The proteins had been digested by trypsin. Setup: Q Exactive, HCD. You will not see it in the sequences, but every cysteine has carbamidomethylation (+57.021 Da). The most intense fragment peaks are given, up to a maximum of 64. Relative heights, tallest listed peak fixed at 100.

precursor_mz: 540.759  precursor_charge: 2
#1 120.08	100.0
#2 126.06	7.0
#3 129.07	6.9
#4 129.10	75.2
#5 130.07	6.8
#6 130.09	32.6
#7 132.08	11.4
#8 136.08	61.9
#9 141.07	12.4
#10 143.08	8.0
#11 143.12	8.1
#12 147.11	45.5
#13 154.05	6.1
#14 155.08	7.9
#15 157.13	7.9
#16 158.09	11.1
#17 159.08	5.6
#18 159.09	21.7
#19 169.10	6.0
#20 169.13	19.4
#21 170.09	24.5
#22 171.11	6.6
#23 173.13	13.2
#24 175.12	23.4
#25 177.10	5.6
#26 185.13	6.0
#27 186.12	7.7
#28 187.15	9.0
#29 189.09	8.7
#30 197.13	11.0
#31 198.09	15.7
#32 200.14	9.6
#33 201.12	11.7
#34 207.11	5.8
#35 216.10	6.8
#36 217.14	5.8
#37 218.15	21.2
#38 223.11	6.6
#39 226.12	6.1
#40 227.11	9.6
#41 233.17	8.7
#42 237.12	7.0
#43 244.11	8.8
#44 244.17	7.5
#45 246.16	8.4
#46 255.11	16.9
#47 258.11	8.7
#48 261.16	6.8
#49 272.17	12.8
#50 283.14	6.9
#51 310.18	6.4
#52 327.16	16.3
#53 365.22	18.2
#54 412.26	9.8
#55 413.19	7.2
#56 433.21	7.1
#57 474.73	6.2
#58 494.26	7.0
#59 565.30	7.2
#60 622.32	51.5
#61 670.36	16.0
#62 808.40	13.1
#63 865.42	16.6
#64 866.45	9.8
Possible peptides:
* GGTGWGAEFAK (prob. 99%)
Chemical formula: C49H69N13O15; Calculated monoisotopic mass: 1079.5036 Da; Share of listed intensity explained: 55%; Bonds covered: 8 of 10; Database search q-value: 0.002
Fragment matches:
#1 120.08	100.0 imm F
#2 126.06	7.0 ?
#3 129.07	6.9 int. GA
#4 129.10	75.2 y1-H2O
#5 130.07	6.8 ?
#6 130.09	32.6 y1-NH3
#7 132.08	11.4 ?
#8 136.08	61.9 ?
#9 141.07	12.4 int. GT-H2O
#10 143.08	8.0 ?
#11 143.12	8.1 ?
#12 147.11	45.5 y1
#13 154.05	6.1 ?
#14 155.08	7.9 ?
#15 157.13	7.9 ?
#16 158.09	11.1 ?
#17 159.08	5.6 int. GT
#18 159.09	21.7 imm W
#19 169.10	6.0 ?
#20 169.13	19.4 ?
#21 170.09	24.5 ?
#22 171.11	6.6 ?
#23 173.13	13.2 ?
#24 175.12	23.4 ?
#25 177.10	5.6 ?
#26 185.13	6.0 ?
#27 186.12	7.7 ?
#28 187.15	9.0 ?
#29 189.09	8.7 ?
#30 197.13	11.0 ?
#31 198.09	15.7 b3-H2O
#32 200.14	9.6 y2-H2O
#33 201.12	11.7 y2-NH3
#34 207.11	5.8 ?
#35 216.10	6.8 b3
#36 217.14	5.8 ?
#37 218.15	21.2 y2
#38 223.11	6.6 ?
#39 226.12	6.1 ?
#40 227.11	9.6 ?
#41 233.17	8.7 ?
#42 237.12	7.0 ?
#43 244.11	8.8 int. GW
#44 244.17	7.5 ?
#45 246.16	8.4 ?
#46 255.11	16.9 b4-H2O
#47 258.11	8.7 int. GAE
#48 261.16	6.8 ?
#49 272.17	12.8 ?
#50 283.14	6.9 ?
#51 310.18	6.4 ?
#52 327.16	16.3 ?
#53 365.22	18.2 y3
#54 412.26	9.8 ?
#55 413.19	7.2 ?
#56 433.21	7.1 y8^2
#57 474.73	6.2 y9-H2O^2
#58 494.26	7.0 y4
#59 565.30	7.2 y5
#60 622.32	51.5 y6
#61 670.36	16.0 ?
#62 808.40	13.1 y7
#63 865.42	16.6 y8
#64 866.45	9.8 ?